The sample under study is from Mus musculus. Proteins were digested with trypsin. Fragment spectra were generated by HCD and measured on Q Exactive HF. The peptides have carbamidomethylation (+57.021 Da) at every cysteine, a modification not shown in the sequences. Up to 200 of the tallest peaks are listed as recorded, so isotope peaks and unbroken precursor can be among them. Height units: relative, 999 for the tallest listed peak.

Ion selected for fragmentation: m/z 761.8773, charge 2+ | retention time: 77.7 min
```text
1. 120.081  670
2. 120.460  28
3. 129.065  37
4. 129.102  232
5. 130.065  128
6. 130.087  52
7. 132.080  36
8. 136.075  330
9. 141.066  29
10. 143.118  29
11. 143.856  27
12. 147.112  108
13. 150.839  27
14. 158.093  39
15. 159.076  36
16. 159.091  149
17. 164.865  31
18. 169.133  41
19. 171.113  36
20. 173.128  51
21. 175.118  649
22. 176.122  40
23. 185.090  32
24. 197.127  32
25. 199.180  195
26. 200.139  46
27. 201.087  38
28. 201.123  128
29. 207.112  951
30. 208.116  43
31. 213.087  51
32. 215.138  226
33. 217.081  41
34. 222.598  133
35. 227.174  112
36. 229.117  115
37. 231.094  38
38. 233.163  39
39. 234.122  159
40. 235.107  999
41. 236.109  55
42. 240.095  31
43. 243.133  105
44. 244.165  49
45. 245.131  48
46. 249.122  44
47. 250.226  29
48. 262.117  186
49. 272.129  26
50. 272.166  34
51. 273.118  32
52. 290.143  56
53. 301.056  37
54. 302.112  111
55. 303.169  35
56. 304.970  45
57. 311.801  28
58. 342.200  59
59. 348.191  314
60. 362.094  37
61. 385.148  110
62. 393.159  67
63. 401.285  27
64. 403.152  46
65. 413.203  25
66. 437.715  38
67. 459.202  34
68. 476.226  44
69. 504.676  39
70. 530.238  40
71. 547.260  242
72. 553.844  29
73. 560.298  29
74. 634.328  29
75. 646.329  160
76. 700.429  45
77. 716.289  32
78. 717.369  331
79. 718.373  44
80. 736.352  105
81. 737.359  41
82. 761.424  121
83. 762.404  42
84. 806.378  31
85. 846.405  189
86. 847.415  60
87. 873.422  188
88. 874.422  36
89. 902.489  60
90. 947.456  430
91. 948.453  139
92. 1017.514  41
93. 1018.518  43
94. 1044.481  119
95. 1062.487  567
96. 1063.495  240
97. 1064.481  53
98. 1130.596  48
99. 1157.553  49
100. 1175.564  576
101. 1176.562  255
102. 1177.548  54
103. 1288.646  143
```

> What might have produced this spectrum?
SFILDTEAVAWDR
Est. probability: 0.99

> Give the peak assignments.
imm F 120.081 | int. AV-CO 143.118 | y1-NH3 158.093 | imm W 159.091 | int. AV 171.113 | y1 175.118 | y1 isotope 176.122 | int. IL-CO 199.180 | int. EA 201.087 | int. LD-CO 201.123 | a2 207.112 | a2 isotope 208.116 | int. DT 217.081 | int. IL 227.174 | int. LD 229.117 | b2 235.107 | b2 isotope 236.109 | y2-NH3 273.118 | y2 290.143 | int. WD 302.112 | int. ILD 342.200 | b3 348.191 | y3-NH3 459.202 | y3 476.226 | y4-NH3 530.238 | y4 547.260 | y5 646.329 | y6 717.369 | y6 isotope 718.373 | y7 846.405 | y7 isotope 847.415 | y8 947.456 | y8 isotope 948.453 | y9-H2O 1044.481 | y9 1062.487 | y9 isotope 1063.495 | y10-H2O 1157.553 | y10 1175.564 | y10 isotope 1176.562 | y11 1288.646

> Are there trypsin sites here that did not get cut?
Zero missed sites.

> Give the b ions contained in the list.
b2 and b3.

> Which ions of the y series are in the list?
y1, y2, y3, y4, y5, y6, y7, y8, y9, y10 and y11.

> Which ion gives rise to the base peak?
m/z 235.107 is b2: the first 2 residues (SF), charge 1+.